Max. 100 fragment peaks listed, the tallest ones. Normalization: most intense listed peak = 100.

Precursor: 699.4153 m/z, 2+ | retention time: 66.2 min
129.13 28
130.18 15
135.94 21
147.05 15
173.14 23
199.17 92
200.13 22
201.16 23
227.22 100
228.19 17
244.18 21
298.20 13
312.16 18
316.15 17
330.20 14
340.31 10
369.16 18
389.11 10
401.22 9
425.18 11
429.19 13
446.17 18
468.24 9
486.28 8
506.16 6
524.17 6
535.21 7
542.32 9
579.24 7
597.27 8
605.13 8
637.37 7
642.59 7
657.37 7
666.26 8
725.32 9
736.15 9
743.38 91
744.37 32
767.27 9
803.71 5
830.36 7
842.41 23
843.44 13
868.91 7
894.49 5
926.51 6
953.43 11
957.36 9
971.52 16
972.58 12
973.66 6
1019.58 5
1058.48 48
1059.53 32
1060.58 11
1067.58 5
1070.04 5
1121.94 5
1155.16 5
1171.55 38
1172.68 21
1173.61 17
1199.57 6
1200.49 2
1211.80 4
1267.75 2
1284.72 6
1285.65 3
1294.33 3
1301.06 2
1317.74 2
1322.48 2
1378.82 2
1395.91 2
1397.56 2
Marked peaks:
147.05 y1
446.17 y4
743.38 y7
842.41 y8
971.52 y9
486.28 y9(2+)
1058.48 y10
1171.55 y11
1284.72 y12
227.22 b2
340.31 b3
129.13 y1-18
429.19 y4-17
725.32 y7-18
953.43 y9-18
1267.75 y12-17
637.37 b6-18
199.17 a2
312.16 a3
744.37 y7 M+1
843.44 y8 M+1
972.58 y9 M+1
1059.53 y10 M+1
1172.68 y11 M+1
1285.65 y12 M+1
Proposed sequence: ILLSEVPTVAVEK (prob. 0.99)
Monoisotopic mass: 1396.8177 Da
Error: -1.2 ppm
Explained intensity: 59%
Bonds covered: 8 of 12
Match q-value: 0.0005

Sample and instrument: The sample is from Xenopus laevis. Conditions of this sample: material: egg extract; extract: biotinylated H3.3 N-terminal tail peptide pull-down, streptavidin beads. For digestion, trypsin was used. Peptides were fragmented with HCD and the spectra were recorded on Orbitrap Fusion. Expect fragment mass errors of up to 0.5 m/z.